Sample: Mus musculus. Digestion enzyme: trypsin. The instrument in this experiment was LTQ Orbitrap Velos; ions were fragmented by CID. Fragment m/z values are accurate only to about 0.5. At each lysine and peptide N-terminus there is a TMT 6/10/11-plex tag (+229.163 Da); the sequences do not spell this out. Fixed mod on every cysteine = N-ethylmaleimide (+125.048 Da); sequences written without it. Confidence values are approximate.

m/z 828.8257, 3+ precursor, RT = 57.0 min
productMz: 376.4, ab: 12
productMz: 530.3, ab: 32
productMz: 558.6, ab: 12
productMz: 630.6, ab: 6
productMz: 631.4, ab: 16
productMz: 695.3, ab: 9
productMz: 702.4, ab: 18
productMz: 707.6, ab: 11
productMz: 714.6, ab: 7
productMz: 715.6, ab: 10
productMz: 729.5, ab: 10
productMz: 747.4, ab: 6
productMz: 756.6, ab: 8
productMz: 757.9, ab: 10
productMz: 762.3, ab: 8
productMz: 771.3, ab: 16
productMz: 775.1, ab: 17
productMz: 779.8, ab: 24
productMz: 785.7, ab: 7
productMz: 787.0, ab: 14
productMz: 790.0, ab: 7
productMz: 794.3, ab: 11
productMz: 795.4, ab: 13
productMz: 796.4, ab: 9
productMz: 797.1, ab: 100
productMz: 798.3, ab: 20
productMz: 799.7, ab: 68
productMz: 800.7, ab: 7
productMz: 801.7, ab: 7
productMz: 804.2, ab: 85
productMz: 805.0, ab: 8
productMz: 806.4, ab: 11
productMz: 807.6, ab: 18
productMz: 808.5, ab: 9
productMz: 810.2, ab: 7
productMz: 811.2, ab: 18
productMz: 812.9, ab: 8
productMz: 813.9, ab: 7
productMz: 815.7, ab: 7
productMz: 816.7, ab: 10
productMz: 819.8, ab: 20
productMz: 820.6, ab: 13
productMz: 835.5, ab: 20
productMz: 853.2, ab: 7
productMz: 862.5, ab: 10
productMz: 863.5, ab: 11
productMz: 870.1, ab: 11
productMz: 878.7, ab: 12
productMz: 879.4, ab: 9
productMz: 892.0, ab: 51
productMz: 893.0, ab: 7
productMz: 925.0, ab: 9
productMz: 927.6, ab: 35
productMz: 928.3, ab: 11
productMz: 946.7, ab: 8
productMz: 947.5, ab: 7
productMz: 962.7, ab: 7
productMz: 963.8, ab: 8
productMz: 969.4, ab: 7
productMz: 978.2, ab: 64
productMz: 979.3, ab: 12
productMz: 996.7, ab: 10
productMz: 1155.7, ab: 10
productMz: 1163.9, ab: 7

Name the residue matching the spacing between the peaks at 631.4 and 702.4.
Measured gap 71.0 versus residue mass 71.0: a match to alanine (A).

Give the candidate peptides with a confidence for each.
KPLTSNCTIQIATPGK
Match probability: 0.99

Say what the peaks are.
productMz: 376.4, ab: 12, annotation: y1
productMz: 530.3, ab: 32, annotation: y3
productMz: 558.6, ab: 12, annotation: none
productMz: 630.6, ab: 6, annotation: none
productMz: 631.4, ab: 16, annotation: y4
productMz: 695.3, ab: 9, annotation: none
productMz: 702.4, ab: 18, annotation: y5
productMz: 707.6, ab: 11, annotation: none
productMz: 714.6, ab: 7, annotation: none
productMz: 715.6, ab: 10, annotation: none
productMz: 729.5, ab: 10, annotation: none
productMz: 747.4, ab: 6, annotation: none
productMz: 756.6, ab: 8, annotation: none
productMz: 757.9, ab: 10, annotation: none
productMz: 762.3, ab: 8, annotation: none
productMz: 771.3, ab: 16, annotation: b9++
productMz: 775.1, ab: 17, annotation: none
productMz: 779.8, ab: 24, annotation: none
productMz: 785.7, ab: 7, annotation: none
productMz: 787.0, ab: 14, annotation: none
productMz: 790.0, ab: 7, annotation: none
productMz: 794.3, ab: 11, annotation: none
productMz: 795.4, ab: 13, annotation: none
productMz: 796.4, ab: 9, annotation: none
productMz: 797.1, ab: 100, annotation: none
productMz: 798.3, ab: 20, annotation: none
productMz: 799.7, ab: 68, annotation: none
productMz: 800.7, ab: 7, annotation: none
productMz: 801.7, ab: 7, annotation: none
productMz: 804.2, ab: 85, annotation: none
productMz: 805.0, ab: 8, annotation: none
productMz: 806.4, ab: 11, annotation: none
productMz: 807.6, ab: 18, annotation: none
productMz: 808.5, ab: 9, annotation: none
productMz: 810.2, ab: 7, annotation: none
productMz: 811.2, ab: 18, annotation: none
productMz: 812.9, ab: 8, annotation: none
productMz: 813.9, ab: 7, annotation: none
productMz: 815.7, ab: 7, annotation: none
productMz: 816.7, ab: 10, annotation: none
productMz: 819.8, ab: 20, annotation: none
productMz: 820.6, ab: 13, annotation: none
productMz: 835.5, ab: 20, annotation: b10++ or y13-H2O++
productMz: 853.2, ab: 7, annotation: none
productMz: 862.5, ab: 10, annotation: none
productMz: 863.5, ab: 11, annotation: none
productMz: 870.1, ab: 11, annotation: none
productMz: 878.7, ab: 12, annotation: none
productMz: 879.4, ab: 9, annotation: none
productMz: 892.0, ab: 51, annotation: b11++
productMz: 893.0, ab: 7, annotation: none
productMz: 925.0, ab: 9, annotation: none
productMz: 927.6, ab: 35, annotation: b12++
productMz: 928.3, ab: 11, annotation: none
productMz: 946.7, ab: 8, annotation: none
productMz: 947.5, ab: 7, annotation: none
productMz: 962.7, ab: 7, annotation: none
productMz: 963.8, ab: 8, annotation: none
productMz: 969.4, ab: 7, annotation: none
productMz: 978.2, ab: 64, annotation: b13++
productMz: 979.3, ab: 12, annotation: none
productMz: 996.7, ab: 10, annotation: none
productMz: 1155.7, ab: 10, annotation: none
productMz: 1163.9, ab: 7, annotation: none

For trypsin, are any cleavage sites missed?
None were missed.

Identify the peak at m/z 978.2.
The signal at m/z 978.2 corresponds to b13++, namely the first 13 residues (KPLTSNCTIQIAT), charge 2+.

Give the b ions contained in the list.
b9, b11, b12 and b13.

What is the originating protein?
WD repeat-containing protein 43 (Wdr43, Q6ZQL4), residues 308 to 323.